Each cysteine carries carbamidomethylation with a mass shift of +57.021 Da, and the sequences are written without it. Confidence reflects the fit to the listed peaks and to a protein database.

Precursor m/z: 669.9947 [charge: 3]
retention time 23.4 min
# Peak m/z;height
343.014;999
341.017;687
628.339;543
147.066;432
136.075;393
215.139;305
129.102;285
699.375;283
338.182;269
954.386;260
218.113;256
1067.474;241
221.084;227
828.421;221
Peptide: KM[Oxidation]EGYEAEILEAPQVER
Confidence: 90%
Mods: oxidation on M2
Molecular formula: C86H138N22O31S
Bond coverage: 5 of 16
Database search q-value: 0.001
Neutral mass: 2006.962 Da
Fragment ions: 136.075 is imm(Y), 628.339 is y5, 699.375 is y6, 828.421 is y7, 954.386 is b8, 1067.474 is b9

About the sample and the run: Conditions of this sample: material: biological traces on historical clothing; extract: SDS-PAGE single band, trypsin digest. The sample was digested using trypsin. Recorded on Orbitrap Astral.